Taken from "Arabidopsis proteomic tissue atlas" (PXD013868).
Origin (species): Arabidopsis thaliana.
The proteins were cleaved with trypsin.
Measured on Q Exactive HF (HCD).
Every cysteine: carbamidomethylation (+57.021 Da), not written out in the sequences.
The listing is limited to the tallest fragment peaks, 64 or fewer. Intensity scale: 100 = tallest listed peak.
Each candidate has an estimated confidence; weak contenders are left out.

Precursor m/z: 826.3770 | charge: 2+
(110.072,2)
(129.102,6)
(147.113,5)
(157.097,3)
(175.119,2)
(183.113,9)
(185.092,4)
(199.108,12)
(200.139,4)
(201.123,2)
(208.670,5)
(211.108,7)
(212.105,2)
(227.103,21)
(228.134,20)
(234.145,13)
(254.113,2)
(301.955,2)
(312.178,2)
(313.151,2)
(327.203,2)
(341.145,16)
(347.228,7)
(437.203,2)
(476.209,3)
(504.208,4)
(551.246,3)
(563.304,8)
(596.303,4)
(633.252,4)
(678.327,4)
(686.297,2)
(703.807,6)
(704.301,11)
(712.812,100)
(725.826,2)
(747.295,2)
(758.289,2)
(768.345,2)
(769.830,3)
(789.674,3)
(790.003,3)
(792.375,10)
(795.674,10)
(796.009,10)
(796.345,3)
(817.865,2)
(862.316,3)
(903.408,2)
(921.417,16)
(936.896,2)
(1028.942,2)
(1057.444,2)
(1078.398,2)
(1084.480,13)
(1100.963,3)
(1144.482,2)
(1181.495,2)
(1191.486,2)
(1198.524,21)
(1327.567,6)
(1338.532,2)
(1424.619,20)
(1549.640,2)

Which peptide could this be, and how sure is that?
LNPENYENDSELSK (99%)

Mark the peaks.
{"y1-H2O": 129.102, "y1": 147.113, "int(LS-H2O)": 183.113, "int(PE-CO)": 199.108, "a2": 200.139, "int(LS)": 201.123, "b2-NH3": 211.108, "int(NP)": 212.105, "int(PE)": 227.103, "b2": 228.134, "y2": 234.145, "int(NPE)": 341.145, "y3": 347.228, "b4-NH3": 437.203, "int(PENY)": 504.208, "b5-NH3": 551.246, "y5": 563.304, "int(PENYE)": 633.252, "y6": 678.327, "y12-H2O++": 703.807, "y12-NH3++": 704.301, "y12++": 712.812, "int(PENYEN)": 747.295, "y13++": 769.830, "y7": 792.375, "precursor-NH3++": 817.865, "y8-H2O": 903.408, "y8": 921.417, "y9": 1084.480, "y10-NH3": 1181.495, "y10": 1198.524, "y11": 1327.567, "y12": 1424.619}

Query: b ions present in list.
b2.

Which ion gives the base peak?
Identity of m/z 712.812: y12++ - the last 12 residues (PENYENDSELSK), charge 2+.

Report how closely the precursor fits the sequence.
Referenced to the computed m/z of 826.3759, the error is +1.3 ppm.